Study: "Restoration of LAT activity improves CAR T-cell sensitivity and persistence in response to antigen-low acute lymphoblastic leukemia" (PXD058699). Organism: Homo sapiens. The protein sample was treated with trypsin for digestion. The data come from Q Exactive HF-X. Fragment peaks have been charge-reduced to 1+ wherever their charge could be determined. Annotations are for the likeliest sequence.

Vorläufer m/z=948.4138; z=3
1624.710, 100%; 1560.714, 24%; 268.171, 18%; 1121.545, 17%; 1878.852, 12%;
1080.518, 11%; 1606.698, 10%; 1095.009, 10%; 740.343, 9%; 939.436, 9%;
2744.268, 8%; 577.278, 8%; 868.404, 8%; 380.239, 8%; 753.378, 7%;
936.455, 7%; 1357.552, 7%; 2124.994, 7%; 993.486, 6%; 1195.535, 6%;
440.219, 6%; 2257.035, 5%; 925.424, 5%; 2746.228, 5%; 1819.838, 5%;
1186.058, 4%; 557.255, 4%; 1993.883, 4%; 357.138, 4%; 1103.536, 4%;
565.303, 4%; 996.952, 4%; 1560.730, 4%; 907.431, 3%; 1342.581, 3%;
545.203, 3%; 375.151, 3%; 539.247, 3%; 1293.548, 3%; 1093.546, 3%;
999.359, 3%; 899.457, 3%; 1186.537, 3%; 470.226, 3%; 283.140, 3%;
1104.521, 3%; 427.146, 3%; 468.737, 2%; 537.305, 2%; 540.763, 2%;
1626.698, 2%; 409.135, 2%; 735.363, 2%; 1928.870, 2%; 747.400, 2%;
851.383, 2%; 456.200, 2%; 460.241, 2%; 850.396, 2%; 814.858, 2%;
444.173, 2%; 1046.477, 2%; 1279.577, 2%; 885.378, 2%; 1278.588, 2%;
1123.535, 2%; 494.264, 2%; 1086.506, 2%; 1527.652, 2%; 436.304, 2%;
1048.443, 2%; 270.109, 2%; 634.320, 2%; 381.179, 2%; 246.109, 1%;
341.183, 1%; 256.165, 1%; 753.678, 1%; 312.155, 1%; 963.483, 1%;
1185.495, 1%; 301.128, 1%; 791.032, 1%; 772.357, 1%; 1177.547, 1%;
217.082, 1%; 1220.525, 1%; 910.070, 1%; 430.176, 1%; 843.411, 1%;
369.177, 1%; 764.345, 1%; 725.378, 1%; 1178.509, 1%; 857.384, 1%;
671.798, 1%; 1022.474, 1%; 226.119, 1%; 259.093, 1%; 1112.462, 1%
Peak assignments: 217.082 = int. SE, 246.109 = b3+, 268.171 = y2+, 270.109 = int. DGP, 283.140 = int. PGQ, 301.128 = int. YH, 312.155 = int. PVD, 341.183 = int. SGPV, 357.138 = b4-H2O+, 369.177 = int. PVDG, 375.151 = b4+, 430.176 = int. PGQM(ox), 440.219 = y4+, 468.737 = y8++, 470.226 = b5-H2O+, 540.763 = y10++, 545.203 = int. PGQM(ox)D, 557.255 = b6-H3PO4+, 577.278 = y5+, 671.798 = y12++, 740.343 = y6+, 753.378 = b8-H3PO4+, 764.345 = y14++, 868.404 = b9-H3PO4+, 907.431 = y18-CH4SO++, 925.424 = b10-H3PO4+, 936.455 = y8+, 939.436 = y18++, 993.486 = y9+, 996.952 = y19++, 1022.474 = b11-H3PO4+, 1046.477 = y20++, 1080.518 = y10+, 1086.506 = y21-NH3++, 1095.009 = y21++, 1121.545 = b12-H3PO4+, 1177.547 = y11-H2O+, 1178.509 = y22++, 1186.058 = y23-H3PO4++, 1195.535 = y11+, 1278.588 = y12-CH4SO+, 1342.581 = y12+, 1527.652 = y14+, 1560.714 = y15-CH4SO+, 1606.698 = y15-H2O+, 1624.710 = y15+, 2124.994 = y21-CH4SO+
Proposed peptides:
1. TGSELS(ph)PVDGPVPGQM(ox)DSGPVYHGDSR(+6) | confident, 99%
Calculated monoisotopic mass: 2842.2212 Da
Backbone bonds with an ion: 18 of 26
From protein: Methylcytosine dioxygenase TET3 (TET3, O43151)
Organism: Homo sapiens
Precursor neutral mass: 2842.220 Da
Order not shown by the fragments: T1-S3, G10-V12, G14-Q15, P20-V21, G24-D25, S26-R27